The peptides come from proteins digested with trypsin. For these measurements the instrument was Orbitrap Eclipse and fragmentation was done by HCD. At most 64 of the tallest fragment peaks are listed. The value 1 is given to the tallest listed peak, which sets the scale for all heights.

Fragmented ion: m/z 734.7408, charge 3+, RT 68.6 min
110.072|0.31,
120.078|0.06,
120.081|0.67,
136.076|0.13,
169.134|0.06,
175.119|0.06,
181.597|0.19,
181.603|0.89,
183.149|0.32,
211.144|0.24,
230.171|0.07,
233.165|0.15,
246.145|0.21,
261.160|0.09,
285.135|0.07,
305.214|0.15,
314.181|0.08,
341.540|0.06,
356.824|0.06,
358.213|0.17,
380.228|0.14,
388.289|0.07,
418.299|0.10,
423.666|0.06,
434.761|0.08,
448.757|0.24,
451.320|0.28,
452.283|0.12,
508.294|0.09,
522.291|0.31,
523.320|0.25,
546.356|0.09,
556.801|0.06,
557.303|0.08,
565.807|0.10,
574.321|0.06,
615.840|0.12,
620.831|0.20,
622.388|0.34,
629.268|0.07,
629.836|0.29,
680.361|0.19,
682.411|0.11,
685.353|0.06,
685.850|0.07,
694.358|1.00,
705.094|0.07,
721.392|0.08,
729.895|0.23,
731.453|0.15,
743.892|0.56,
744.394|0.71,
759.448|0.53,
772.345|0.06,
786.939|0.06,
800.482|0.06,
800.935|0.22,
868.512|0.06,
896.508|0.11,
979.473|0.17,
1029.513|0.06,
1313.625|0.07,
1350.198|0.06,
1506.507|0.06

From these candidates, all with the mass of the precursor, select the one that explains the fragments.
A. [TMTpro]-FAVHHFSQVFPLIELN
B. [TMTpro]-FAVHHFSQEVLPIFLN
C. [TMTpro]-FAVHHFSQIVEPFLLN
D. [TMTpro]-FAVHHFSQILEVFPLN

The answer is B, [TMTpro]-FAVHHFSQEVLPIFLN.

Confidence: 99%
Marked peaks: y2 at 246.145 | b1 at 452.283 | b2 at 523.320 | b3 at 622.388 | b4 at 759.448 | b4++ at 380.228 | b5 at 896.508 | b5++ at 448.757 | b6++ at 522.291 | b7++ at 565.807 | b8++ at 629.836 | b9++ at 694.358 | b10++ at 743.892 | b7-H2O++ at 556.801 | b8-H2O++ at 620.831 | b9-H2O++ at 685.353 | b9-NH3++ at 685.850 | a4 at 731.453 | a5 at 868.512 | LP-CO internal at 183.149 | LP internal at 211.144 | IF-CO internal at 233.165 | IF internal at 261.160 | HF internal at 285.135 | PIF internal at 358.213 | immonium H at 110.072 | immonium F at 120.081 | whole tag at 305.214 | b10++ M+1 at 744.394